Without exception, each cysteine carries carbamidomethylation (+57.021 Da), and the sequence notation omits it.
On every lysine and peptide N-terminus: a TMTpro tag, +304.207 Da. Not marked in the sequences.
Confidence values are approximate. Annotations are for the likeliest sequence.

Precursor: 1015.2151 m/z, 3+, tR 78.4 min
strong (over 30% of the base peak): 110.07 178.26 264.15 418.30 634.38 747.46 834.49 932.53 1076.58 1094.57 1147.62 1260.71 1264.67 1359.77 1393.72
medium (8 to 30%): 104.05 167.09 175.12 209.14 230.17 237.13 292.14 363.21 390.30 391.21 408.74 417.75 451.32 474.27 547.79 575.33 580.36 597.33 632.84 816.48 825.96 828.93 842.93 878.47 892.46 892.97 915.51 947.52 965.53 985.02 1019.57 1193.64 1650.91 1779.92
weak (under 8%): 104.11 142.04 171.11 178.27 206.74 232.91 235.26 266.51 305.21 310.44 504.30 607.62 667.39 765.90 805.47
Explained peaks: 104.05 = imm M, 110.07 = imm H, 171.11 = VA internal, 175.12 = y1, 209.14 = HV-28 internal, 237.13 = HV internal, 292.14 = PGH internal, 305.21 = cleaved tag, 390.30 = a1, 391.21 = PGHV internal, 418.30 = b1, 504.30 = PGHVL internal, 575.33 = PGHVLA internal, 634.38 = b3, 667.39 = y5, 747.46 = b4, 816.48 = b5-18, 825.96 = y16^2, 834.49 = b5, 842.93 = b13^2, 892.46 = b14^2, 892.97 = b14^2+i, 915.51 = y8-17, 932.53 = y8, 947.52 = b6-18, 965.53 = b6, 1019.57 = y9, 1076.58 = y10, 1094.57 = b7, 1147.62 = y11, 1193.64 = b8, 1260.71 = y12, 1264.67 = b9, 1359.77 = y13, 1393.72 = b10, 1650.91 = y16
Peptide candidates:
- ISEISMEVAEPGHVLAGSPPAHLIER (99%)
Modifications: only the fixed ones
Formula: C128[13C]7H220N34[15N]2O41S
Calculated monoisotopic mass: 3042.6133 Da
Precursor mass error: +3.3 ppm
Bond coverage: 17 of 25
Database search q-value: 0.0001
Protein: Laminin subunit alpha-2 (Lama2, Q60675)
Observed mass: 3042.623 Da
Order not fixed by the main ion series: S2-E3, P11-H13, P19-A21, H22-E25

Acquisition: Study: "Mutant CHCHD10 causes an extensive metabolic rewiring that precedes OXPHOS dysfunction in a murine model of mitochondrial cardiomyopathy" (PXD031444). The material is from Mus musculus. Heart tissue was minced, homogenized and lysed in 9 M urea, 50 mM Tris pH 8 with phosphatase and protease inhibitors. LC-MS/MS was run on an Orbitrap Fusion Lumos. The sample: material: heart. Protein cleavage by trypsin. Instrument: Orbitrap Fusion Lumos; fragmentation: HCD.